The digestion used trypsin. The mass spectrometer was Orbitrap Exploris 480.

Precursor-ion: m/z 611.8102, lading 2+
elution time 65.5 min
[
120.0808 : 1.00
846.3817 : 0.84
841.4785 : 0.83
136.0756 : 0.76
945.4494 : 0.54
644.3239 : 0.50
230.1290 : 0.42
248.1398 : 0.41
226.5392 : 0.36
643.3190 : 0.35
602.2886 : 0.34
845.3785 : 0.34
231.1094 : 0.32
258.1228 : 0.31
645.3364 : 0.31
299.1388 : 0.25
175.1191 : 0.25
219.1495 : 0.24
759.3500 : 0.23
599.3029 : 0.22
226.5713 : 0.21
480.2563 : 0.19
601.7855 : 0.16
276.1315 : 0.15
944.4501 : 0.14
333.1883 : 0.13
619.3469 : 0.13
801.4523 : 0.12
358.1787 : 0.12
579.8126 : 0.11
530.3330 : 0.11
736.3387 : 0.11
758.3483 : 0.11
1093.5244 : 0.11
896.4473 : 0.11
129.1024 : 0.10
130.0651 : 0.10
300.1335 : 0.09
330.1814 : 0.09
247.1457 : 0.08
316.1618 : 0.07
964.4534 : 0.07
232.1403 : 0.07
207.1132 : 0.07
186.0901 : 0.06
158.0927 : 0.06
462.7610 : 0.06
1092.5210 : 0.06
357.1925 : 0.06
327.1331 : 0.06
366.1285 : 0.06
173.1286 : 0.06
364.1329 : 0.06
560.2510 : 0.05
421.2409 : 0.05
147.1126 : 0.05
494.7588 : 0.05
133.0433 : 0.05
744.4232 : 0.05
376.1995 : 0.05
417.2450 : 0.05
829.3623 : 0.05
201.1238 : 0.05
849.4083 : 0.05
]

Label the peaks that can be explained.
y1 +R = 175.1191, y3 +LE = 417.2450, y4 +I = 530.3330, y6 +VD = 744.4232, y7 +P = 841.4785, y7++ = 421.2409, y8++ +M[+15.9949] = 494.7588, y1-NH3 = 158.0927, y8-CH4SO++ = 462.7610, b3-H2O = 364.1329, b5-H2O = 560.2510, a2 = 207.1132, prec-CH4SO++ = 579.8126, imm(F) = 120.0808

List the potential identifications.
  FSM[+15.9949]PVDILER [99%]
Probable co-eluting peptide: QFVSDYFTGR [z=2] - y2 = 232.1403, b2 = 276.1315, y3 = 333.1883, y4 = 480.2563, y5 = 643.3190, y6 = 758.3483, y7 = 845.3785, y8 = 944.4501